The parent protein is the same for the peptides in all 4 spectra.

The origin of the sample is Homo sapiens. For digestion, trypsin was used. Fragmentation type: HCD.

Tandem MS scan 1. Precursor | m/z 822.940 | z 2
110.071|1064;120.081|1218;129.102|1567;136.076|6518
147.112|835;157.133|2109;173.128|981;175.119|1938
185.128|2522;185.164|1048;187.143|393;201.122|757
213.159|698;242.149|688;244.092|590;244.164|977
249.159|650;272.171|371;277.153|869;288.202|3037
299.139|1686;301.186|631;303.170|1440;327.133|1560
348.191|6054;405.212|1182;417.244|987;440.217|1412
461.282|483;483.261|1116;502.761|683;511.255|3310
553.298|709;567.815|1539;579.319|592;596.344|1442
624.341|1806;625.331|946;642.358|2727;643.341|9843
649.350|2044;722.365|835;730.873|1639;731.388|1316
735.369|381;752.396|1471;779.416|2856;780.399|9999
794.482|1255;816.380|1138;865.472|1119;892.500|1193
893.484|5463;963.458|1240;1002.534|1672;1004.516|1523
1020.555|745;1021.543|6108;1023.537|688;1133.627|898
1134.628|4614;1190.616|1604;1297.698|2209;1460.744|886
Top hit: ALYYLQIHPQ[Deamidated]ELR
Reliability: 99%
Annotated peaks: 110.07 is Imm-H, 136.08 is Imm-Y, 157.13 is a2, 175.12 is y1, 185.13 is b2, 242.15 is internal LQ, 249.16 is internal LY-CO, 277.15 is internal LY, 288.20 is y2, 299.14 is internal YY-CO, 327.13 is internal YY, 348.19 is b3, 405.21 is internal YLQ, 417.24 is y3, 440.22 is internal LYY, 483.26 is a4, 502.76 is y8-NH3 2+, 511.26 is b4, 553.30 is internal LYYL, 567.82 is y9 2+, 596.34 is a5, 624.34 is b5, 625.33 is y5-H2O, 643.34 is y5, 649.35 is y10 2+, 722.37 is y11-NH3 2+, 730.87 is y11 2+, 735.37 is b6-NH3, 752.40 is b6, 780.40 is y6, 865.47 is b7, 893.48 is y7, 1002.53 is b8, 1004.52 is y8-NH3, 1021.54 is y8, 1134.63 is y9, 1297.70 is y10, 1460.74 is y11

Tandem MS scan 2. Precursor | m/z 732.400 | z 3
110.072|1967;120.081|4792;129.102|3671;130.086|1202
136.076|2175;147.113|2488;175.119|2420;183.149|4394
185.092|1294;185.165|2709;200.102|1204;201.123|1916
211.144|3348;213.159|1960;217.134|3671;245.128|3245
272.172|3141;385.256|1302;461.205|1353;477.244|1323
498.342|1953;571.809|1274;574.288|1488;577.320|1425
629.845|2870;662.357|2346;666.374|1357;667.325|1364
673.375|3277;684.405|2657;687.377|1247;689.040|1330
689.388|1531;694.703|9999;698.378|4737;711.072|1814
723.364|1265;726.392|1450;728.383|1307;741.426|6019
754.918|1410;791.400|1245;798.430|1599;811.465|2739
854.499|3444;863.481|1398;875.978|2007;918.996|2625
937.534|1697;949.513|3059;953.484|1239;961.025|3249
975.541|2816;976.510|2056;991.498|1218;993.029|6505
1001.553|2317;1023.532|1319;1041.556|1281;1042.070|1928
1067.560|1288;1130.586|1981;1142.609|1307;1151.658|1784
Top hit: LPSFELLHKEM[Oxidation]LGGEIIPR
Reliability: 99%
Annotated peaks: 110.07 is Imm-H, 120.08 is Imm-F, 175.12 is y1, 183.15 is a2, 185.09 is internal PS, 211.14 is b2, 272.17 is y2, 385.26 is y3, 461.21 is internal PSFE, 498.34 is y4, 574.29 is b5, 629.85 is y11 2+, 662.36 is y17 3+, 666.37 is y12-CH4SO 2+, 684.41 is y6, 687.38 is b6, 694.70 is y18 3+, 698.38 is y12 2+, 711.07 is precursor-CH4SO 3+, 726.39 is precursor-H2O 3+, 741.43 is y7, 754.92 is y13 2+, 811.47 is y14 2+, 854.50 is y8, 875.98 is y15 2+, 949.51 is y16 2+, 993.03 is y17 2+, 1001.55 is y9, 1041.56 is y18 2+, 1130.59 is y10

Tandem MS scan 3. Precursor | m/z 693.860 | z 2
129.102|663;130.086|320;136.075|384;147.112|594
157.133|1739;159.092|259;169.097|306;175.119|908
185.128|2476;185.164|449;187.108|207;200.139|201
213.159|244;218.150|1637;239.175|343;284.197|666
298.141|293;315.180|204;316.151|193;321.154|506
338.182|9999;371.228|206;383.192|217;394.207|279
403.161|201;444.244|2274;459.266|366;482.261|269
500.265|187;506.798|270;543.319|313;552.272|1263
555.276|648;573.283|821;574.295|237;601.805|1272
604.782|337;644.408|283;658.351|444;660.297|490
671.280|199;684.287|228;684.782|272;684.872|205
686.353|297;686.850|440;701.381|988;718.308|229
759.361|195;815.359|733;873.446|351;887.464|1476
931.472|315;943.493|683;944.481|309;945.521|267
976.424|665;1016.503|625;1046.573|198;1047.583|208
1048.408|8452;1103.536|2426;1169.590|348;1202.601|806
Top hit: ALVSEWKEPQ[Deamidated]AK
Reliability: 90%
Annotated peaks: 129.10 is y1-H2O, 130.09 is y1-NH3, 147.11 is y1, 157.13 is a2, 159.09 is Imm-W, 169.10 is internal VS-H2O, 185.13 is b2, 185.16 is internal LV-CO, 187.11 is internal VS, 200.14 is y2-H2O, 213.16 is internal LV, 218.15 is y2, 284.20 is b3, 298.14 is internal PQ[Deamidated]A, 315.18 is internal WK, 316.15 is internal VSE, 371.23 is b4, 403.16 is internal SEW, 444.24 is y4, 482.26 is b5-H2O, 500.27 is b5, 552.27 is y9 2+, 555.28 is y5-H2O, 573.28 is y5, 601.81 is y10 2+, 658.35 is y11 2+, 686.35 is b6, 701.38 is y6, 887.46 is y7, 943.49 is b8, 1016.50 is y8, 1103.54 is y9, 1169.59 is b10, 1202.60 is y10

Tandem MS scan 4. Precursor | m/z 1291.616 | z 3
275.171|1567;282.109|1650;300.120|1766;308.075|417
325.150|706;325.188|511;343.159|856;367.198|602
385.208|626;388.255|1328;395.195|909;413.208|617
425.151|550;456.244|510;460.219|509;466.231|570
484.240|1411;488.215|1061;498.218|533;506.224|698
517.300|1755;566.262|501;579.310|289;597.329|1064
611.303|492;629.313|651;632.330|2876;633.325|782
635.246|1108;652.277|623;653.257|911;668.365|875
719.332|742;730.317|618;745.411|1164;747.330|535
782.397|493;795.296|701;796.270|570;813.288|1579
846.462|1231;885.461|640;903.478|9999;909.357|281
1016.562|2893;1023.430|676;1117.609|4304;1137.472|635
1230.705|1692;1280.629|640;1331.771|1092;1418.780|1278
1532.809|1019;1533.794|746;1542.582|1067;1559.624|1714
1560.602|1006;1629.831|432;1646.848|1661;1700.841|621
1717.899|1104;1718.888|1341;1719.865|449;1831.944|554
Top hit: EVNYM[Oxidation]C[Carbamidomethyl]PLNSDGYPDSLALANNSTLTIGTIDEIQK
Reliability: 99%
Annotated peaks: 275.17 is y2, 282.11 is internal PDS-H2O, 300.12 is internal PDS, 308.08 is internal M[Oxidation]C[Carbamidomethyl], 325.15 is b3-H2O, 325.19 is internal PLN, 343.16 is b3, 388.26 is y3, 425.15 is internal NYM[Oxidation], 484.24 is internal PDSLA, 488.22 is b4-H2O, 506.22 is b4, 517.30 is y4, 597.33 is internal PDSLAL, 632.33 is y5, 635.25 is b5-H2O, 653.26 is b5, 745.41 is y6, 795.30 is b6-H2O, 796.27 is b6-NH3, 813.29 is b6, 846.46 is y7, 885.46 is y8-H2O, 903.48 is y8, 1016.56 is y9, 1023.43 is b8, 1117.61 is y10, 1137.47 is b9, 1230.71 is y11, 1418.78 is y13, 1532.81 is y14, 1542.58 is b13-NH3, 1559.62 is b13, 1629.83 is y15-NH3, 1646.85 is y15, 1700.84 is y16-NH3, 1717.90 is y16

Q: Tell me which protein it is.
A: DNA damage-binding protein 1 (DDB1, Q16531).

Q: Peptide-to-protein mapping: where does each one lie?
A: ALVSEWKEPQAK (485-496), ALYYLQIHPQELR (515-527), LPSFELLHKEMLGGEIIPR (571-589), EVNYMCPLNSDGYPDSLALANNSTLTIGTIDEIQK (675-709).

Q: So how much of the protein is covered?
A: 7%, that is 79 of 1140 residues.